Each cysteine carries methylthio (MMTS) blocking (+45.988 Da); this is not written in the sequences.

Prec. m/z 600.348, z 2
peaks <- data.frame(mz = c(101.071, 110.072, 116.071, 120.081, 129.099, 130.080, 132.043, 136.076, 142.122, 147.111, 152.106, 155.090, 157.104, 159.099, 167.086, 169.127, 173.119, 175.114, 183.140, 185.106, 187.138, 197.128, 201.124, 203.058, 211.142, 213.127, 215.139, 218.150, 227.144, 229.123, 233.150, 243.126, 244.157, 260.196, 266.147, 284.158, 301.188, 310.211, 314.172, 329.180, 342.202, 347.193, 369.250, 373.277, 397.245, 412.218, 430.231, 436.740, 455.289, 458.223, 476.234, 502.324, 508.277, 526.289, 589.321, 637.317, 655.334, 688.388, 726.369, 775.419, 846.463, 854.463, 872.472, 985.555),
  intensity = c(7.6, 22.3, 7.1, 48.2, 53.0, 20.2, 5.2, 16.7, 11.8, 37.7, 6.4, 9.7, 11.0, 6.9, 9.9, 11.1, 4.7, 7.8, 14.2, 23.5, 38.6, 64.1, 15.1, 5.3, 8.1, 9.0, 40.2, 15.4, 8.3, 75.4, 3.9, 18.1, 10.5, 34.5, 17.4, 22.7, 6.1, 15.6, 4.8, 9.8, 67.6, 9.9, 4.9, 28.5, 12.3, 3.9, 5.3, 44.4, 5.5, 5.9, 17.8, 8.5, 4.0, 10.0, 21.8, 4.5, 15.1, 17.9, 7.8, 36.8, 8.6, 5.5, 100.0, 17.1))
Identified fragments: 147.111 [y1], 197.128 [b2-H2O], 201.124 [y2-NH3], 215.139 [b2], 218.150 [y2], 266.147 [internal PSV-H2O], 284.158 [internal PSV], 310.211 [b3-H2O], 329.180 [y3-H2O], 342.202 [internal VLE], 347.193 [y3], 397.245 [internal LPSV], 436.740 [y8++], 458.223 [y4-H2O], 476.234 [y4], 526.289 [internal PSVLE], 589.321 [y5], 655.334 [internal PSVLEE], 688.388 [y6], 775.419 [y7], 854.463 [y8-H2O], 872.472 [y8], 985.555 [y9]
Leading candidate: LTLPSVLEEAK (0.99)
Matched intensity: 51%
Taxon: Campylobacter jejuni
Measured neutral mass: 1198.681 Da
Residues whose order the peaks leave open: L1-T2

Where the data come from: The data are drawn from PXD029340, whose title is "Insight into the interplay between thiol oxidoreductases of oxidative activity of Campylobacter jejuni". The biological material was derived from Campylobacter jejuni subsp. jejuni 81116. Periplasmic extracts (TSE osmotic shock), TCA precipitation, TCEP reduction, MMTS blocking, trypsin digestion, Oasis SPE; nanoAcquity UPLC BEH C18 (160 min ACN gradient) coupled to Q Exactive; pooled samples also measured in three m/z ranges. Experimental condition: strain: 81116; genome: CP000814; material: cells; extract: periplasmic proteins (osmotic shock, TCA precipitation); medium: BHI with 5% fetal bovine serum; time: 16-18 h; setting: microaerobic, 37 °C. The digest was prepared with trypsin. These spectra were measured on Q Exactive.